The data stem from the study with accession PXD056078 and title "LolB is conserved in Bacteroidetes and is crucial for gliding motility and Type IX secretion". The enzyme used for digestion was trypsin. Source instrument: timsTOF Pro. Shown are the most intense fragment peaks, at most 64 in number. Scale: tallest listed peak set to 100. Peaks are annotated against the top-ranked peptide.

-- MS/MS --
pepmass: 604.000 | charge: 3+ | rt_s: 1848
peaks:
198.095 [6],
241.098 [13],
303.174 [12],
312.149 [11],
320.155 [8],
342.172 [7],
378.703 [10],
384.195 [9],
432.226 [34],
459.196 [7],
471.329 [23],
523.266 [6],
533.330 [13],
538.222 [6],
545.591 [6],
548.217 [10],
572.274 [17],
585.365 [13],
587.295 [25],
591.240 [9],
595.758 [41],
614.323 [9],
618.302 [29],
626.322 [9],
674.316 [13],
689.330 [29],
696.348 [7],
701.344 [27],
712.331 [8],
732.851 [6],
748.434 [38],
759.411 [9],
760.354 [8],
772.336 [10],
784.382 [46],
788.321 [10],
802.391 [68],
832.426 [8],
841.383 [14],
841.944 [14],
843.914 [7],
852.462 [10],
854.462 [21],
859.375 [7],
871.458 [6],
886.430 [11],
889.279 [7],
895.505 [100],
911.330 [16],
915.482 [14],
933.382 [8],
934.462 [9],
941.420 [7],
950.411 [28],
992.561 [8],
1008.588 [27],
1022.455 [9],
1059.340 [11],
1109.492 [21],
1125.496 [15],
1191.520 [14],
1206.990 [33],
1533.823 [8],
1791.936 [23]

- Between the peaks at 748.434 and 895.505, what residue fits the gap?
  The spacing of 147.071 matches phenylalanine (F), whose residue mass is 147.068.

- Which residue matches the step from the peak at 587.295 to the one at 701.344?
  Observed difference: 114.049. Matching residue: asparagine (N). Residue mass: 114.043.

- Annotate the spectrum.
  y4 (471.33), y5 (585.37), y6 (748.43), y7 (895.51), y8 (1008.59), b5 (587.30), b6 (701.34), b7 (802.39), b8 (915.48), b14++ (832.43), b3-NH3 (342.17), b7-H2O (784.38), b9-NH3++ (523.27)

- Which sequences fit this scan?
  KETLDNTIFYNPVKK
Match probability: 99%
Close rivals: n/a

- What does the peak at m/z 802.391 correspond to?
  The signal at m/z 802.391 is annotated b7: the first 7 residues (KETLDNT), charge 1+.